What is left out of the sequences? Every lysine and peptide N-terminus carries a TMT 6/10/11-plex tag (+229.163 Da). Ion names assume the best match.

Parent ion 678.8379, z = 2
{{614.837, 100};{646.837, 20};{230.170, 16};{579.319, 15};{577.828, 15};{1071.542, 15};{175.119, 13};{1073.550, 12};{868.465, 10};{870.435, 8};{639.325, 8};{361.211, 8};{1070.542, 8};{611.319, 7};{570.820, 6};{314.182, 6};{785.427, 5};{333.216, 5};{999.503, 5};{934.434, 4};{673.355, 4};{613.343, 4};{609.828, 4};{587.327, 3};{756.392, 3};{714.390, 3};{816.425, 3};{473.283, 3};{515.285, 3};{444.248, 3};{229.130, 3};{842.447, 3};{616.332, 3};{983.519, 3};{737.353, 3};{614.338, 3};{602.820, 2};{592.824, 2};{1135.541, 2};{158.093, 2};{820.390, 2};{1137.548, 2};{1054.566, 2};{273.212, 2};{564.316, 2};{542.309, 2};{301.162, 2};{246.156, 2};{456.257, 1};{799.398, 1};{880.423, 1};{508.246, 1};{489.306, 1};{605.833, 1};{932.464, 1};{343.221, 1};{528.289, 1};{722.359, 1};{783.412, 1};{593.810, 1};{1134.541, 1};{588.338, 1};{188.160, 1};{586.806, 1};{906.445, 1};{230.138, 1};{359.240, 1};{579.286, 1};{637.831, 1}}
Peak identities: {"158.093": "y(1)-NH3", "175.119": "y(1)", "229.130": "y(2)-NH3", "230.170": "cleaved tag", "246.156": "y(2)", "333.216": "a(1)", "359.240": "y(3)", "361.211": "b(1)", "444.248": "b(2)-CH4SO", "456.257": "y(4)-NH3", "473.283": "y(4)", "508.246": "b(2)", "515.285": "b(3)-CH4SO", "579.286": "b(3)", "613.343": "y(6)-CH4SO", "616.332": "b(4)-CH4SO", "646.837": "parent-CH4SO++", "673.355": "b(5)-CH4SO", "714.390": "y(7)-CH4SO", "737.353": "b(5)", "785.427": "y(8)-CH4SO", "820.390": "b(6)-CH4SO", "932.464": "y(9)-CH4SO", "934.434": "b(7)-CH4SO"}
Best hit: MM[+15.9949]ATGM[+15.9949]NIAR, probability 0.90
Formula: C51[13C]4H98N15[15N]O17S3; Monoisotopic mass: 1355.6563 Da; Share of listed intensity explained: 29%; Bonds covered: 8 of 9; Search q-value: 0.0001; From protein: Pyruvate kinase (Pyk, O62619); Observed mass: 1355.661 Da; Stretches of unproven order: T4-G5

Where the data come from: Sample species: Drosophila melanogaster. Thoraces (50 per sample) homogenised in 8 M urea, LysC/trypsin digestion, TMT 10-plex labelling, pooled, basic pH reverse-phase fractionation, acidic pH C18 nanoLC-MS/MS on Orbitrap Fusion, data-dependent HCD. Conditions of this sample: run type: fraction series; strain: w1118; material: thorax (skeletal muscle), male; mixed conditions: age 1 week and 8 weeks; fraction: 6. Digestion: trypsin. Recorded with HCD fragmentation (instrument: Orbitrap Fusion).